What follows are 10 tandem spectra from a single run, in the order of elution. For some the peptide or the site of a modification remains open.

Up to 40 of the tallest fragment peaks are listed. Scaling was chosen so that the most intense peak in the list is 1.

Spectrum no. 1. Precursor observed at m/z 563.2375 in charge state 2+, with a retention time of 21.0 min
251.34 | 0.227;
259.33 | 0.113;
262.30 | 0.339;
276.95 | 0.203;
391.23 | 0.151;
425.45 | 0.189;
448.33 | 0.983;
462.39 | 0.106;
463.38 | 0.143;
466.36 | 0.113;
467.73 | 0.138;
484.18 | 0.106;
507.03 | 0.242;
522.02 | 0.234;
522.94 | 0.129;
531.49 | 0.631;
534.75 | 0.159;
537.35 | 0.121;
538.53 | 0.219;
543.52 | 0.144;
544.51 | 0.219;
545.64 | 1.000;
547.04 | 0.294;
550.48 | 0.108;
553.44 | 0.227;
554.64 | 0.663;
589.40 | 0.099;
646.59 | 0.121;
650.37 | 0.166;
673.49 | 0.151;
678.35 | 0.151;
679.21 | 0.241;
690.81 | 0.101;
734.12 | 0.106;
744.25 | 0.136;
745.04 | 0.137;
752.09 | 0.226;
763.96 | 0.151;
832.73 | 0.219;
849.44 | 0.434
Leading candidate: M[+15.9949]ENC[+71.0371]LGESR
Estimated confidence: 90%
Not ruled out: none close
Protein: LIM domain and actin-binding protein 1 (LIMA1, Q9UHB6)
Taxon: Homo sapiens
Observed mass: 1124.460 Da
Marked peaks:
- 262.30: y2
- 391.23: b3 or y3
- 425.45: y7 2+
- 448.33: y4
- 554.64: precursor-H2O 2+
- 650.37: a5
- 678.35: b5
- 849.44: y7

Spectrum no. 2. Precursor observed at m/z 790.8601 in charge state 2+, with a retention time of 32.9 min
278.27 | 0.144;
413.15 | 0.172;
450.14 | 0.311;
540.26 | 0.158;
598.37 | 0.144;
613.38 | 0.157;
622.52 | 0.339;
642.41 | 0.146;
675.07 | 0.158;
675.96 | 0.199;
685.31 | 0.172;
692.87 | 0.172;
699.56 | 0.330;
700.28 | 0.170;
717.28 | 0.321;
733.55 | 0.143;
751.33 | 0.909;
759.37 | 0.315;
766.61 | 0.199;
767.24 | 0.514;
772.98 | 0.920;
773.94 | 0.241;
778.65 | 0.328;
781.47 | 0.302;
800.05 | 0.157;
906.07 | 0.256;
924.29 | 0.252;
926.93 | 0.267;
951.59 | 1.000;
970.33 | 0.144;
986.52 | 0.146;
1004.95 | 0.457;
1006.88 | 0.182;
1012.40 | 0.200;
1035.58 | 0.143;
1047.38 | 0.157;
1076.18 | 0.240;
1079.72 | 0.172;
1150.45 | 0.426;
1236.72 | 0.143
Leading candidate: EATEAQSLEATC[+71.0371]EK
Estimated confidence: 90%
Not ruled out: none close
Observed mass: 1579.706 Da
Marked peaks:
- 413.15: b4-H2O
- 450.14: y3
- 540.26: y9 2+
- 613.38: b6-NH3
- 622.52: y5
- 700.28: b7-NH3
- 717.28: b7
- 751.33: y6
- 781.47: precursor-H2O 2+
- 951.59: y8
- 1012.40: b10-H2O
- 1079.72: y9
- 1150.45: y10

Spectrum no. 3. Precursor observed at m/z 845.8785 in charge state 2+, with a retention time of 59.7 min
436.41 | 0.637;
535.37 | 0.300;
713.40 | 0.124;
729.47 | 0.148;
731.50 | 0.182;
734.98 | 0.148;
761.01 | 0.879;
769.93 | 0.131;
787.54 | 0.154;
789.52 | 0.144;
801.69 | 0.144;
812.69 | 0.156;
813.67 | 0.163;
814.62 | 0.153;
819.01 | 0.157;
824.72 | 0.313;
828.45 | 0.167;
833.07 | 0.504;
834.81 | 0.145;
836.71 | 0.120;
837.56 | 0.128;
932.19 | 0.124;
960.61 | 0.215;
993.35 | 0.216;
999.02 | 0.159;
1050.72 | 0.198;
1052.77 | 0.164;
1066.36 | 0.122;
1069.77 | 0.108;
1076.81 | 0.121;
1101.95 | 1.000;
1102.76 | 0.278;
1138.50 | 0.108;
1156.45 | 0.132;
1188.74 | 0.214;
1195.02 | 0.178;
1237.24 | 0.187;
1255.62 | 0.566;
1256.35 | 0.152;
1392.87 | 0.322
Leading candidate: AVQGM[+15.9949]LDFDYVC[+71.0371]SR
Estimated confidence: 90%
Not ruled out: none close
Protein: ATP-citrate synthase (ACLY, P53396)
Taxon: Homo sapiens
Observed mass: 1689.742 Da
Marked peaks:
- 436.41: y3
- 535.37: y4
- 713.40: b7-H2O
- 731.50: b7
- 761.01: y12 2+
- 801.69: y13-H2O 2+
- 813.67: y6
- 960.61: y7
- 1188.74: y9
- 1255.62: b11
- 1392.87: y11

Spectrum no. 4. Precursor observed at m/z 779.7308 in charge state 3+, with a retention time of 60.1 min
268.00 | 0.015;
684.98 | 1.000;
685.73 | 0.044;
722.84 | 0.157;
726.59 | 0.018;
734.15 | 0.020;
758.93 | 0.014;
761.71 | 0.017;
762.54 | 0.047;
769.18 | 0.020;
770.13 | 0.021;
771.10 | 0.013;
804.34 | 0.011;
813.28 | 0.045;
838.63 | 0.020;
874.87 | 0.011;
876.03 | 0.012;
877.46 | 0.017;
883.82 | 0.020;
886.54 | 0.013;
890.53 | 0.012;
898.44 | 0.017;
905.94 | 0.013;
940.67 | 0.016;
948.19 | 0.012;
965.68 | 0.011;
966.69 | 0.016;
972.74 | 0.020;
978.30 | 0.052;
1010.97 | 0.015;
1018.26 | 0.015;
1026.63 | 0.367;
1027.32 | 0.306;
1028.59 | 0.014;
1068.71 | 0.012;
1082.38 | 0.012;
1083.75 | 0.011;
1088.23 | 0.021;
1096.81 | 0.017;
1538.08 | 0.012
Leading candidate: C[+71.0371]VPGEAGDSGKPGAAFHQVGLLR
Estimated confidence: 50%
Not ruled out: none close
Observed mass: 2336.171 Da
Marked peaks:
- 684.98: b15 2+
- 769.18: y15 2+

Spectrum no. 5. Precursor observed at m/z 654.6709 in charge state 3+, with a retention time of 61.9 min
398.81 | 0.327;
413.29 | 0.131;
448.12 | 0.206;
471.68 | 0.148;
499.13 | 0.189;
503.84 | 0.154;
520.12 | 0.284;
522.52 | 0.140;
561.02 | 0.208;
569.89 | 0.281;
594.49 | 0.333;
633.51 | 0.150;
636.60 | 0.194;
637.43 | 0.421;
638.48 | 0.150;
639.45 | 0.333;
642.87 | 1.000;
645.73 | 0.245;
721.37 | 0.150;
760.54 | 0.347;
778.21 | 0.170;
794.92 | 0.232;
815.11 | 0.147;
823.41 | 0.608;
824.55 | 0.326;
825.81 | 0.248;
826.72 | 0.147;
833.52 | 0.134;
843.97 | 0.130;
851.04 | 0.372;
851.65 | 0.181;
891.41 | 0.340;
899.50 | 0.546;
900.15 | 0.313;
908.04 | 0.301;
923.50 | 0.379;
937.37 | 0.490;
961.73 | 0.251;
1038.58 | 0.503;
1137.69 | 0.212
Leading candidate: IFITMMSKSVRM(ox)M(ox)LNK
Estimated confidence: 25%
Not ruled out: IFITM(ox)M(ox)SKSVRMMLNK (confidence 25%); IFITM(ox)MSKSVRMM(ox)LNK (confidence 15%); IFITMM(ox)SKSVRMM(ox)LNK (confidence 10%)
The site of the modification is ambiguous.
Observed mass: 1960.991 Da
Marked peaks (first sequence):
- 561.02: b10-H2O 2+ or y9-H2O 2+
- 569.89: y9 2+ or b10 2+
- 721.37: b12 2+
- 794.92: y13 2+ or b13 2+
- 851.65: y14 2+ or b14 2+
- 923.50: y7

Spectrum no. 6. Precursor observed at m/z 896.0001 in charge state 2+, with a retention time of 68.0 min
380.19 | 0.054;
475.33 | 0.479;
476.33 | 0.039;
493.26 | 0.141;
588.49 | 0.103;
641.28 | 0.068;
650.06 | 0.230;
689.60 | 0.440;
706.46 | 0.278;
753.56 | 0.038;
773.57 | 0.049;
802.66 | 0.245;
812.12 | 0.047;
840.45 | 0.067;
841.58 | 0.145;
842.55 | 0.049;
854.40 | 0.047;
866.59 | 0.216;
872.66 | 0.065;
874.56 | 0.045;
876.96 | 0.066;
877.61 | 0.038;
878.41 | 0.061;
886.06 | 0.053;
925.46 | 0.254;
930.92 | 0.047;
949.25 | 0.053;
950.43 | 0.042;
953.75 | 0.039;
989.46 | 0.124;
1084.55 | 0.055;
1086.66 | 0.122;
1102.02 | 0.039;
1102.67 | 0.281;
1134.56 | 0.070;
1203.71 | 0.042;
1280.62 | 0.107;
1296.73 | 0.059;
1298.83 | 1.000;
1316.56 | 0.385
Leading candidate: SRSLSGTGRSLVGSWLK
Estimated confidence: 55%
Not ruled out: none close
Observed mass: 1789.986 Da
Marked peaks:
- 588.49: b6
- 689.60: y6 or b7
- 802.66: y7
- 872.66: y8-NH3
- 874.56: a9
- 989.46: b10
- 1102.67: b11 or y10
- 1203.71: y11

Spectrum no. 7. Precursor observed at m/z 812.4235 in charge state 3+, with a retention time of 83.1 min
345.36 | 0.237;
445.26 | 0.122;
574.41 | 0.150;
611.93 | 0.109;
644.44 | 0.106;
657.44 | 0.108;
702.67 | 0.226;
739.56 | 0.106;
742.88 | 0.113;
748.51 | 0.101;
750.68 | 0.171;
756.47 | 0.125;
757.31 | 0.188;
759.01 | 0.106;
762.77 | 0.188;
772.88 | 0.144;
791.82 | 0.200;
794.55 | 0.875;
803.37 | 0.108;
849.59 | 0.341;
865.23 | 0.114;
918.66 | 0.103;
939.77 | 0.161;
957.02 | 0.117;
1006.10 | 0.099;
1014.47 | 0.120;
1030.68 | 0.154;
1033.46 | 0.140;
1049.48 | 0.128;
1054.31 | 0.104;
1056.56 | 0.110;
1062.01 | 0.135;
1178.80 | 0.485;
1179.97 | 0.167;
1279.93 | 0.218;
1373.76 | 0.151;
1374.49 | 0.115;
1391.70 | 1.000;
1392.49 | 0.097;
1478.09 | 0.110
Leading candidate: APSPAPSSVPLGSEKPSNVSQDRK
Estimated confidence: 90%
Not ruled out: none close
Intensity explained: 17%
Cleavages seen: 4 of 23
Protein: Ankyrin repeat domain-containing protein 17 (ANKRD17, O75179)
Taxon: Homo sapiens
Observed mass: 2434.249 Da
Marked peaks:
- 644.44: y11 2+
- 772.88: y14 2+
- 794.55: b9
- 1030.68: y9

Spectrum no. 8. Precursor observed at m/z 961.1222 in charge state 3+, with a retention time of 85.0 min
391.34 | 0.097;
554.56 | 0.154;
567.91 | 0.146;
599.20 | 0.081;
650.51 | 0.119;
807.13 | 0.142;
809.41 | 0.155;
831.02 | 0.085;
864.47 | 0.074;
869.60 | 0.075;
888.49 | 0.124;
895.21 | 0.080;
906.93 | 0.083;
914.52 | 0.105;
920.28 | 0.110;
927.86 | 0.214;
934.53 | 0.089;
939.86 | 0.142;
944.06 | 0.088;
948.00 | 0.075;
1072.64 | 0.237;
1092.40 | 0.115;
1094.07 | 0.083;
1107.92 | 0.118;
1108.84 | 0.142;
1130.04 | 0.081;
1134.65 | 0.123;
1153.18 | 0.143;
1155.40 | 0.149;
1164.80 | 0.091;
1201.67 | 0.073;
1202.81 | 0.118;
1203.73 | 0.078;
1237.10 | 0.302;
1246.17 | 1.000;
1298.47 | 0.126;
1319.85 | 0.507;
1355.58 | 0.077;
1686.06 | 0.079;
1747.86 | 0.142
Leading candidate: HLGADGVYLDDLTDM(ox)DPEVAALYFPK
Estimated confidence: 90%
Not ruled out: none close
Intensity explained: 55%
Cleavages seen: 8 of 25
Protein: Phosphatidate phosphatase LPIN1 (LPIN1, Q14693)
Taxon: Homo sapiens
Observed mass: 2880.345 Da
Marked peaks:
- 391.34: y3
- 554.56: y4
- 567.91: y10 2+
- 650.51: b7
- 807.13: y14 2+
- 809.41: y7
- 1072.64: b20 2+
- 1107.92: b21 2+ or y19-H2O 2+
- 1134.65: y10
- 1164.80: b22 2+
- 1237.10: b23-H2O 2+
- 1246.17: b23 2+
- 1319.85: b24 2+
- 1747.86: b16

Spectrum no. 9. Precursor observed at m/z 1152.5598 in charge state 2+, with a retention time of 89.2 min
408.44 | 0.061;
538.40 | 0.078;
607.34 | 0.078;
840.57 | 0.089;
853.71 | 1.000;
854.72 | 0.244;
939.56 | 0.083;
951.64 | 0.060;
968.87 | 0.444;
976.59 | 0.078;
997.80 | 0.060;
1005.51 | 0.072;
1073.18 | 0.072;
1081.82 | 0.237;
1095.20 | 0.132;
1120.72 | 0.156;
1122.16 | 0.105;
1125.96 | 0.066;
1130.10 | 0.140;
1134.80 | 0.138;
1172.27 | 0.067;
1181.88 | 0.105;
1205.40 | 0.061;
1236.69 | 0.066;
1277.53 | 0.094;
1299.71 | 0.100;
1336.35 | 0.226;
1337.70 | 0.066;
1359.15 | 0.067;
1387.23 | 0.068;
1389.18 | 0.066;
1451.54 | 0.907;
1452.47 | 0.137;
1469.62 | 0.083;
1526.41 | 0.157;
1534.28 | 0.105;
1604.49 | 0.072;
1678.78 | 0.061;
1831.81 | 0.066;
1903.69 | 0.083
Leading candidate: GEASEDLC[+71.0371]EM[+15.9949]ALDPELLLLR
Estimated confidence: 90%
Not ruled out: none close
Protein: Cell cycle and apoptosis regulator protein 2 (CCAR2, Q8N163)
Taxon: Homo sapiens
Observed mass: 2303.105 Da
Marked peaks:
- 853.71: y7
- 854.72: y7 iso1
- 951.64: y8-NH3
- 968.87: y8
- 1005.51: b9
- 1081.82: y9
- 1134.80: y10-H2O
- 1205.40: b11-H2O
- 1299.71: y11
- 1336.35: b12
- 1451.54: b13
- 1452.47: b13 iso1
- 1903.69: b17

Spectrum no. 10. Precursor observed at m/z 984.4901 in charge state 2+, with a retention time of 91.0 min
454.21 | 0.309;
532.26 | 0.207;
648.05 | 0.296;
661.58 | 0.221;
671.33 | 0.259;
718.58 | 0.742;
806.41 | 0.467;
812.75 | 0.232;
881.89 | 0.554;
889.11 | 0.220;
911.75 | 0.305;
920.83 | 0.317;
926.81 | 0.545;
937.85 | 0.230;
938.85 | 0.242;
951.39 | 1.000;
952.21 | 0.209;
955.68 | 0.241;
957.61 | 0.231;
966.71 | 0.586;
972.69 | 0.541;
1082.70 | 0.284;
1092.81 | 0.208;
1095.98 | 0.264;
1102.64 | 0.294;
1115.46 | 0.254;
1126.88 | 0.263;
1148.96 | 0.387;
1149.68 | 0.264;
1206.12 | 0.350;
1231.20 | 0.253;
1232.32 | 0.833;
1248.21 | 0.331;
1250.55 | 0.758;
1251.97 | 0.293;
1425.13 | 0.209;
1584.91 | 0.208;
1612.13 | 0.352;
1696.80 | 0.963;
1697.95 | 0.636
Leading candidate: GSLVFGDM(ox)EGQIWFLPR
Estimated confidence: 90%
Not ruled out: none close
Intensity explained: 27%
Cleavages seen: 4 of 16
Protein: Vacuolar protein sorting-associated protein 11 homolog (VPS11, Q9H270)
Taxon: Homo sapiens
Observed mass: 1966.966 Da
Marked peaks:
- 532.26: y4
- 718.58: y5
- 806.41: y13 2+
- 1250.55: b12
- 1612.13: y13
- 1696.80: b15
- 1697.95: b15 iso1

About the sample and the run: Sample species: Homo sapiens. Experimental condition: strain: PC-3; material: cells; health: lung adenocarcinoma. Protease for the digest: trypsin. The fragmentation method was CID, and the measurements were made on LTQ Orbitrap. Fragment tolerance: 0.5 m/z.